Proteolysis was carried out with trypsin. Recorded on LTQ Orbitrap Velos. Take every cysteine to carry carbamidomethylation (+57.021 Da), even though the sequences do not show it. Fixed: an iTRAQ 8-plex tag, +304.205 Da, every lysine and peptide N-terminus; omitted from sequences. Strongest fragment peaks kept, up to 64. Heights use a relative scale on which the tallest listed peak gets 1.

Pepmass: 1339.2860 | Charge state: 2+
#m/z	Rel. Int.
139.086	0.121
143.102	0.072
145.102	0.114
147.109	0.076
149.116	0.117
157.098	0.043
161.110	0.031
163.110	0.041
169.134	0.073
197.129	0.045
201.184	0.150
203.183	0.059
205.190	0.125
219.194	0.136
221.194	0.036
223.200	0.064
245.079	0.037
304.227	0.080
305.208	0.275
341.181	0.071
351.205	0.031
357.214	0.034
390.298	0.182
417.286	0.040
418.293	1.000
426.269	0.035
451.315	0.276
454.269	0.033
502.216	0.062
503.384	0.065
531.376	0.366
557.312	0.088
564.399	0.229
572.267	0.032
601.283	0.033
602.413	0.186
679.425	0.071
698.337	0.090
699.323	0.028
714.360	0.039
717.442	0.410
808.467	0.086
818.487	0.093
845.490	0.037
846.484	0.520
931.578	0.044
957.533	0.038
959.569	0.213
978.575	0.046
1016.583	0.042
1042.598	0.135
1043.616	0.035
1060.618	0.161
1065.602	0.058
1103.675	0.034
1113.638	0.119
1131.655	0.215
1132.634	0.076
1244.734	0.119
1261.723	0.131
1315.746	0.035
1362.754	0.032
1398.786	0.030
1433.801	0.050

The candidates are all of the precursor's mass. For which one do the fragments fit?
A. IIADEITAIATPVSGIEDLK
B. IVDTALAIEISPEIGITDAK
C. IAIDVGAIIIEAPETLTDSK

(A)

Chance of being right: 99%
Explained peaks:
169.134	int. PV-CO
197.129	int. PV
305.208	tag ion
341.181	int. PVSG
357.214	int. TAIA
390.298	a1
418.293	b1
451.315	y1
503.384	a2
531.376	b2
564.399	y2
602.413	b3
679.425	y3
717.442	b4
808.467	y4
818.487	a5
846.484	b5
959.569	b6
978.575	y6
1042.598	b7-H2O
1060.618	b7
1065.602	y7
1113.638	b8-H2O
1131.655	b8
1244.734	b9
1261.723	y9
1362.754	y10
1433.801	y11